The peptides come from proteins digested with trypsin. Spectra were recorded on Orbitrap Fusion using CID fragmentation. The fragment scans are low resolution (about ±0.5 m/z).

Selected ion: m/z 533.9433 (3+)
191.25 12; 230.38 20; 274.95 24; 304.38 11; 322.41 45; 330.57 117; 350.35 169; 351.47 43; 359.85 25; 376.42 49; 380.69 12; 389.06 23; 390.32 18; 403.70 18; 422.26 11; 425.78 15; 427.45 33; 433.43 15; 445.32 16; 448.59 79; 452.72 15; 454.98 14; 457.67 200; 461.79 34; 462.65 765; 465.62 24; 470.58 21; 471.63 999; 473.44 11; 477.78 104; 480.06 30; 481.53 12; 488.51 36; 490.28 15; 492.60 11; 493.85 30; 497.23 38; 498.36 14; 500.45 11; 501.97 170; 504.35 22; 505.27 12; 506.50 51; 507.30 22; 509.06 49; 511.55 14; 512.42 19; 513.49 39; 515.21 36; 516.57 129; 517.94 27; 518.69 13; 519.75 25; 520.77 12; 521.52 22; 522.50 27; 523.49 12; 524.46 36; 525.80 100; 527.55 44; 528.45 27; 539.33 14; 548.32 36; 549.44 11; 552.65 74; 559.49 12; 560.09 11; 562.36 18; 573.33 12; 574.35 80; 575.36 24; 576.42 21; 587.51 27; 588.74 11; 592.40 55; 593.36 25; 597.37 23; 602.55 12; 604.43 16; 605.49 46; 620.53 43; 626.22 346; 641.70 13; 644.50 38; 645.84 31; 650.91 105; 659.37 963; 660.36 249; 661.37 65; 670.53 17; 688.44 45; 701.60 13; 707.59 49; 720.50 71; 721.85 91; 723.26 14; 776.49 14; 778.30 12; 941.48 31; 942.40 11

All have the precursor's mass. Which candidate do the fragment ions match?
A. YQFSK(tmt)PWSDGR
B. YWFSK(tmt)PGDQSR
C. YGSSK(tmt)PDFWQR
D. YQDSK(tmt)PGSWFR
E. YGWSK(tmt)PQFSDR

B
The b and y ion matches total 3 for A, 15 for B, 1 for C, 4 for D and 4 for E.

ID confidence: 95%
Ions assigned: y6++ (330.57), b2 (350.35), b2 13C (351.47), b5-H2O++ or b5-NH3++ (462.65), b5++ (471.63), b3 (497.23), b3 13C (498.36), b6++ (519.75), b7++ (548.32), y9++ (626.22), y6 (659.37), y6 13C (660.36), b5 (941.48), b5 13C (942.40)